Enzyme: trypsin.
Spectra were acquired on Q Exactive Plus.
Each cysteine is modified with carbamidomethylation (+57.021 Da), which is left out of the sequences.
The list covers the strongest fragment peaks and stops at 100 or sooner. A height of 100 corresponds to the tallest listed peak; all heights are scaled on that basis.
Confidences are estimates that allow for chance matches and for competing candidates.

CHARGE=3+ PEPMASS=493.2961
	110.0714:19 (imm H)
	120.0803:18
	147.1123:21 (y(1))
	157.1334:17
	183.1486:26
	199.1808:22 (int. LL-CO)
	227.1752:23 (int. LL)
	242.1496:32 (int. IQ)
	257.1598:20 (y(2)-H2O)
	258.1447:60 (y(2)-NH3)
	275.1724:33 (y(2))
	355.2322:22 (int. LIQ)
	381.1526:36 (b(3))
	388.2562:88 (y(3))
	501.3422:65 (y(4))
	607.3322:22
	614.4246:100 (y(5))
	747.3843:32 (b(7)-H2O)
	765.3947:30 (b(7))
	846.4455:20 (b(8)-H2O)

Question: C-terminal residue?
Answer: Lysine (K).

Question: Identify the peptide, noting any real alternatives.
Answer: NEHLLASVLLIQK (confidence 99%)

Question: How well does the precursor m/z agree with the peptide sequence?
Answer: The error is 0.0 ppm relative to the theoretical m/z of 493.2961.

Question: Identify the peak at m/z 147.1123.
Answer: The annotation at m/z 147.1123 is y(1), which stands for the last residue (K), charge 1+.

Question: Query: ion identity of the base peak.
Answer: That peak, m/z 614.4246, is y(5): the last 5 residues (LLIQK), charge 1+.

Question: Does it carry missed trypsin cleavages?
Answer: It has none.